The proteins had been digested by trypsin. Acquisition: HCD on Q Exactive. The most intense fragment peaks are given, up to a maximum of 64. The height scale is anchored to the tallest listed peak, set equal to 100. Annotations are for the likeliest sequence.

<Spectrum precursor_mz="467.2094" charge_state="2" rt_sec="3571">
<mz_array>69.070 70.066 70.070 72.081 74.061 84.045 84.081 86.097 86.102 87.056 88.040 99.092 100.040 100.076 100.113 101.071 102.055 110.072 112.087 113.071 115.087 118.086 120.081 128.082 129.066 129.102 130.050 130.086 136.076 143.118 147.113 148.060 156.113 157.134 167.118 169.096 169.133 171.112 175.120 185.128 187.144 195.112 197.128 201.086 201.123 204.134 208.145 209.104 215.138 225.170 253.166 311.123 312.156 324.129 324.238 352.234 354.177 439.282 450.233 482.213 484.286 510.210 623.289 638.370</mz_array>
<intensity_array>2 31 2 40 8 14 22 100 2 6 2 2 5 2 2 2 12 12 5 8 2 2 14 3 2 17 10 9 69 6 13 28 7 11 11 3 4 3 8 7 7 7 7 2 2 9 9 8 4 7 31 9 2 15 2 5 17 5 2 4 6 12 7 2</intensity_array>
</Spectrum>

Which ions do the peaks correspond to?
84.045 [immonium E-H2O], 86.097 [immonium L/I], 88.040 [immonium D], 102.055 [immonium E], 110.072 [immonium H], 130.050 [y1-H2O], 136.076 [immonium Y], 148.060 [y1], 209.104 [b2], 311.123 [y2], 312.156 [b5²⁺], 324.129 [b3], 482.213 [a4], 510.210 [b4], 623.289 [b5]

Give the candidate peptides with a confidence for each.
AHDWIYE (0.90)

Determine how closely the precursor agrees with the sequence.
We calculate m/z 467.2087, so the error is +1.5 ppm.

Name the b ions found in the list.
b2, b3, b4 and b5.

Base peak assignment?
m/z 86.097 is identified as immonium L/I, representing the immonium ion of leucine or isoleucine.